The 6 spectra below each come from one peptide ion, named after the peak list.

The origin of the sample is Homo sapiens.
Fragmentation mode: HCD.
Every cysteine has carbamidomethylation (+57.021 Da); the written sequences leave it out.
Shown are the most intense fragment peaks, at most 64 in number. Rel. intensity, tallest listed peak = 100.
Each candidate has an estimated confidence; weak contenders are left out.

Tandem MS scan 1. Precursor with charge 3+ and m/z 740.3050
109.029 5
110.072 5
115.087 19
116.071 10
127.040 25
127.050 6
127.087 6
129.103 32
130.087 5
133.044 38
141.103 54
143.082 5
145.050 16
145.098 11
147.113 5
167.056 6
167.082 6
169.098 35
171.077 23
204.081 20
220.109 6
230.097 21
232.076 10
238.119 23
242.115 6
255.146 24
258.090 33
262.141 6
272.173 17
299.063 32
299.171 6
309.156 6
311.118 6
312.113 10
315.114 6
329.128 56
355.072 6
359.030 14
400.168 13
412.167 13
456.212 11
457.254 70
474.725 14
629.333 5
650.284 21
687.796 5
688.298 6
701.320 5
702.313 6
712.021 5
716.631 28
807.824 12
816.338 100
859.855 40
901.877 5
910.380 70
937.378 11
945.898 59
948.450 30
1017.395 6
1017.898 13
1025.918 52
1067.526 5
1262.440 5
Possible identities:
  APCATSPCGGAGCRDEDGQPR (probable, 85%)
Labelled peaks: 133.044 = imm C(cam), 141.103 = a2, 169.098 = b2, 204.081 = int(CA-CO), 230.097 = int(PC-CO), 232.076 = int(CA), 255.146 = y2-NH3, 258.090 = int(PC), 272.173 = y2, 311.118 = b3-H2O, 315.114 = int(PCG), 329.128 = b3, 400.168 = b4, 457.254 = y4, 650.284 = y12-H2O 2+, 687.796 = y13 2+, 688.298 = y13 2+ 13C, 701.320 = y6, 716.631 = y20 3+, 807.824 = y15-NH3 2+, 859.855 = y16 2+, 910.380 = y17 2+, 937.378 = y18-NH3 2+, 945.898 = y18 2+, 1017.395 = y19-NH3 2+, 1017.898 = y19-NH3 2+ 13C, 1025.918 = y19 2+

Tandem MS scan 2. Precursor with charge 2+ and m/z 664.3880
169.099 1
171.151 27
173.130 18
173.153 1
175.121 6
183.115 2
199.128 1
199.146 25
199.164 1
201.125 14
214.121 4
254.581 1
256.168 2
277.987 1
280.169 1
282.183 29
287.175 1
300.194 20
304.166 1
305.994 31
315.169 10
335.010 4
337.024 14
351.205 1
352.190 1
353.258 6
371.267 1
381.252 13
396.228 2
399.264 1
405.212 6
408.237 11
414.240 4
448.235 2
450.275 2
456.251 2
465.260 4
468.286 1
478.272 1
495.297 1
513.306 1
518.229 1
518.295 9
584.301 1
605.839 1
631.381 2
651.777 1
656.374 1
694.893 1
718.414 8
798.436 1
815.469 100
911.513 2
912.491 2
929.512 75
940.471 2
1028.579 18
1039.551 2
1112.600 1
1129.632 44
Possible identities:
  VVTVNPSIITER (confident, 99%)
Labelled peaks: 171.151 = a2, 173.130 = int(VT-CO), 175.121 = y1, 183.115 = int(VT-H2O), 199.146 = b2, 201.125 = int(VT), 214.121 = int(VN), 282.183 = b3-H2O, 300.194 = b3, 304.166 = y2, 315.169 = int(TVN), 371.267 = a4, 381.252 = b4-H2O, 399.264 = b4, 405.212 = y3, 408.237 = y7 2+, 414.240 = int(VTVN), 456.251 = y8-H2O 2+, 465.260 = y8 2+, 495.297 = b5-H2O, 513.306 = b5, 518.295 = y4, 631.381 = y5, 718.414 = y6, 798.436 = y7-NH3, 815.469 = y7, 911.513 = y8-H2O, 912.491 = y8-NH3, 929.512 = y8, 1028.579 = y9, 1112.600 = y10-NH3, 1129.632 = y10

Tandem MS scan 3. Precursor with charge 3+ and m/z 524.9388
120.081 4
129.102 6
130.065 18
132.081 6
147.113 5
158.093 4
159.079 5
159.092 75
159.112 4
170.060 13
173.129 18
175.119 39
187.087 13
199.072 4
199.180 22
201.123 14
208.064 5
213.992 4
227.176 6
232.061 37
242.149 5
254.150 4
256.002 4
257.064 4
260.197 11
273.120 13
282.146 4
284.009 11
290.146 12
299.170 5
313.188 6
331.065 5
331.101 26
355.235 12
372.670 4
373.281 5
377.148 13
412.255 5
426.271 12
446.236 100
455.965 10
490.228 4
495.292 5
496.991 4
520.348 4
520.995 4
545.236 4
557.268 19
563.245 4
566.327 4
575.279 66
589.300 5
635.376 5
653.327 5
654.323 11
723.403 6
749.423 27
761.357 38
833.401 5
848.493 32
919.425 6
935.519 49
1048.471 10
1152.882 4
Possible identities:
  ILQAVESAWEGVDR (confident, 99%)
Labelled peaks: 158.093 = y1-NH3, 159.092 = imm W, 175.119 = y1, 199.180 = a2, 227.176 = b2, 242.149 = int(LQ), 273.120 = y2-NH3, 290.146 = y2, 299.170 = int(QAV), 313.188 = int(LQA), 355.235 = b3, 372.670 = y6-NH3 2+, 412.255 = int(LQAV), 426.271 = b4, 446.236 = y4, 557.268 = y5-H2O, 575.279 = y5, 723.403 = b7-H2O, 761.357 = y6, 919.425 = y8, 1048.471 = y9

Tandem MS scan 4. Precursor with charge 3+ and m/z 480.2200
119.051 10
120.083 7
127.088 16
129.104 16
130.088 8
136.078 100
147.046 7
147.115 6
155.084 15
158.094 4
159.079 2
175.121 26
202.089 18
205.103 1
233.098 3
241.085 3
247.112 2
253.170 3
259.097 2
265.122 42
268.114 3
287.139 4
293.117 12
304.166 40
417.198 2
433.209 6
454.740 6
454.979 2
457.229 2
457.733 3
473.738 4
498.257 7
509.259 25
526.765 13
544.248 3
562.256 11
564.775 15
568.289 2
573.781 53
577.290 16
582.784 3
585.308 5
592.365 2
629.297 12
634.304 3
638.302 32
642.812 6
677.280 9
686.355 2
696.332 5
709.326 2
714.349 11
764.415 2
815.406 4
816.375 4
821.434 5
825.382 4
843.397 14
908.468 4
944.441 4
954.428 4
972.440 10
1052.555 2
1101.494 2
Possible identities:
  YEEALRDEEER (confident, 99%)
Labelled peaks: 136.078 = imm Y, 158.094 = y1-NH3, 175.121 = y1, 241.085 = int(EE-H2O), 259.097 = int(EE), 265.122 = a2, 287.139 = y2-NH3, 293.117 = b2, 304.166 = y2, 417.198 = y6 2+, 433.209 = y3, 473.738 = y7 2+, 509.259 = y8 2+, 544.248 = y4-H2O, 562.256 = y4, 564.775 = y9-H2O 2+, 573.781 = y9 2+, 629.297 = y10-H2O 2+, 638.302 = y10 2+, 677.280 = y5

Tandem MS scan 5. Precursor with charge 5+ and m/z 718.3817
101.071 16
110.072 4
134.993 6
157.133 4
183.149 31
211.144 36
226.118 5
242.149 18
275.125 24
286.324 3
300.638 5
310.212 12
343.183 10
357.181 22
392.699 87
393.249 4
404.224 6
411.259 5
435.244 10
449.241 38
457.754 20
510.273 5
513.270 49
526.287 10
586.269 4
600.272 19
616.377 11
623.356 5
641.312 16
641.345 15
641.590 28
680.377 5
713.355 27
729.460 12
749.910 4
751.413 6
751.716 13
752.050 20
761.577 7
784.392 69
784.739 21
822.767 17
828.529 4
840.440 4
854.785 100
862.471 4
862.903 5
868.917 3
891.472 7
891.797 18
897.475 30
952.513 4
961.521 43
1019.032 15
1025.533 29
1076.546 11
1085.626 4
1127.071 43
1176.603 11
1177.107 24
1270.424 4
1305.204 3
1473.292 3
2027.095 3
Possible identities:
  HHPPMIALQPLVTDDPTQVHHHQEVILVQTR at M+1 (probable, 90%)
Labelled peaks: 101.071 = imm Q, 110.072 = imm H, 183.149 = int(PL-CO), 211.144 = int(PL), 226.118 = int(QP), 242.149 = int(LQ), 275.125 = b2, 300.638 = b5 2+, 310.212 = int(PLV), 357.181 = b6 2+, 392.699 = b7 2+, 404.224 = y3, 411.259 = int(PLVT), 449.241 = b8 2+, 510.273 = int(PPMIA), 513.270 = b9 2+, 526.287 = int(PLVTD), 600.272 = b5, 616.377 = y5, 623.356 = int(PPMIAL), 641.312 = int(PLVTDD), 641.345 = y16 3+, 680.377 = y11 2+, 713.355 = b6, 729.460 = y6, 751.716 = y19 3+, 752.050 = y19 3+ 13C, 784.392 = b7, 784.739 = y20 3+, 828.529 = y7, 854.785 = y22 3+, 862.471 = y14 2+, 897.475 = b8, 952.513 = y16-H2O 2+, 961.521 = y16 2+, 1019.032 = y17 2+, 1025.533 = b9, 1076.546 = y18 2+, 1085.626 = y9, 1127.071 = y19 2+, 1176.603 = y20 2+, 1177.107 = y20 2+ 13C

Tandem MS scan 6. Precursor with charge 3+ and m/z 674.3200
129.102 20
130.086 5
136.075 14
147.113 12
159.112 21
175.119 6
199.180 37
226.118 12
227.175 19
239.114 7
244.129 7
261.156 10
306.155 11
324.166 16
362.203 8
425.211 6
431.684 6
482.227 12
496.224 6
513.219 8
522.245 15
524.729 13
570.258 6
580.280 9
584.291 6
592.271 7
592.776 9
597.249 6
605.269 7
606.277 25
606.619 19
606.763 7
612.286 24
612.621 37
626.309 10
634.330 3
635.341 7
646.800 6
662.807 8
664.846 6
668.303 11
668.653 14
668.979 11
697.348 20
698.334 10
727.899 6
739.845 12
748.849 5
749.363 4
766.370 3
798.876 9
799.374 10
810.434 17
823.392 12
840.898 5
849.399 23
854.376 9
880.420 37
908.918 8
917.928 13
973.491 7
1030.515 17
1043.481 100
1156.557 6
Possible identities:
  SVHTWQDHGYLATYTNK (confident, 99%)
Labelled peaks: 129.102 = y1-H2O, 130.086 = y1-NH3, 136.075 = imm Y, 147.113 = y1, 159.112 = a2, 239.114 = int(HT), 244.129 = y2-NH3, 261.156 = y2, 306.155 = b5 2+, 324.166 = b3, 362.203 = y3, 425.211 = b4, 496.224 = b8 2+, 524.729 = b9 2+, 584.291 = y10 2+, 612.286 = y15 3+, 612.621 = y15 3+ 13C, 626.309 = y5, 662.807 = b11 2+, 668.653 = parent-NH3 3+, 697.348 = y6, 698.334 = b12 2+, 739.845 = b13-H2O 2+, 748.849 = b13 2+, 798.876 = y13 2+, 799.374 = y13 2+ 13C, 810.434 = y7, 849.399 = y14 2+, 854.376 = b7, 908.918 = y15-H2O 2+, 917.928 = y15 2+, 973.491 = y8, 1030.515 = y9